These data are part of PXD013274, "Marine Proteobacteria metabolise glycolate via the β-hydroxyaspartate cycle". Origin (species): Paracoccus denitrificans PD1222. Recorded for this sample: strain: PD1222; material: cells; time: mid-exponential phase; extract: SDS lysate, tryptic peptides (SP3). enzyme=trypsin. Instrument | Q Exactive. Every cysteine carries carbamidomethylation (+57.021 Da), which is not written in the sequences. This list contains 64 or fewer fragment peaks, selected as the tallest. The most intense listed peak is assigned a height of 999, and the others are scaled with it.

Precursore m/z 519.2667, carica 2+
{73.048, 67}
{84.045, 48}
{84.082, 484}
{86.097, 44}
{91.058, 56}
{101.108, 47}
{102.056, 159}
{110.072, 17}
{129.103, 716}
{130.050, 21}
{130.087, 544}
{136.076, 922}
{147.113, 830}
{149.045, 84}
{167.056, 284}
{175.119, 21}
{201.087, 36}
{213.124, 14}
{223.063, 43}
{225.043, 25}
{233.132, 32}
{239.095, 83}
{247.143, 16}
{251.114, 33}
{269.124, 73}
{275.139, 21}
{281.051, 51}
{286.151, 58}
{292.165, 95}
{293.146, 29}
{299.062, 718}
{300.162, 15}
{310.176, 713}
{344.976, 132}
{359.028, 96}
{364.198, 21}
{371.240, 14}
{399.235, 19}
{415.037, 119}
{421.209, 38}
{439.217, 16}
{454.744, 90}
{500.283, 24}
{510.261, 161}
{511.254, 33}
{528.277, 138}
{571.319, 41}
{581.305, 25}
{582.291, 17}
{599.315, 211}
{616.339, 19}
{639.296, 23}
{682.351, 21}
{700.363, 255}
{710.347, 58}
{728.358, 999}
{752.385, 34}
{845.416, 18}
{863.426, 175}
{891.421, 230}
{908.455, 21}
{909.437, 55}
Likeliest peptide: ERLEAEYK
Match confidence: 99%
Alternatives: none
Modified residues: none | Elemental formula: C45H72N12O16 | Calculated mass: 1036.5189 Da | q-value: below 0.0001 | Protein: Trigger factor (tig, A1B0F4) | Protein's organism: Paracoccus denitrificans | Residues the ladder does not order: none
Ion assignments: y1 +K at 147.113, y2 +Y at 310.176, y3 +E at 439.217, y4 +A at 510.261, y5 +E at 639.296, y6 +L at 752.385, y7++ +R at 454.744, b2 +ER at 286.151, b3 +L at 399.235, b4 +E at 528.277, b5 +A at 599.315, b5++ at 300.162, b6 +E at 728.358, b7 +Y at 891.421, y1-H2O at 129.103, y1-NH3 at 130.087, y2-H2O at 292.165, y3-H2O at 421.209, b2-NH3 at 269.124, b4-NH3 at 511.254, b5-H2O at 581.305, b5-NH3 at 582.291, b6-H2O at 710.347, a1 at 102.056, a3 at 371.240, a4 at 500.283, a5 at 571.319, a6 at 700.363, a7 at 863.426, EA internal at 201.087, imm(E-H2O) at 84.045, imm(K-NH3) at 84.082, imm(L/I) at 86.097, imm(K) at 101.108, imm(Y) at 136.076